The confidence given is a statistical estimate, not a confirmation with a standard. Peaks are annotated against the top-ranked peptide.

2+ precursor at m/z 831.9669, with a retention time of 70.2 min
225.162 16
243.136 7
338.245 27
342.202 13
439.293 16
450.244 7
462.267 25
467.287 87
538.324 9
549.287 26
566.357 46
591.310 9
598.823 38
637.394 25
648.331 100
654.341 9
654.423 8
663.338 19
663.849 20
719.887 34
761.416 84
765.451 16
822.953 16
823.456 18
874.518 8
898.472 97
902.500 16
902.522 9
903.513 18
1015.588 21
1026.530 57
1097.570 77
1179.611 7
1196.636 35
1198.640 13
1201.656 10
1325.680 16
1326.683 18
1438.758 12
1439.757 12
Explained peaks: -
Plausible peptides: unknown

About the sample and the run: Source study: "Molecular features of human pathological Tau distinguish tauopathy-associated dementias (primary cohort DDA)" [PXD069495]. Organism(s): Homo sapiens. Sample conditions: material: cerebral cortex; clinical group: chronic traumatic encephalopathy; extract: sarkosyl-insoluble fraction. Cleavage enzyme: trypsin. Data acquired on timsTOF Pro.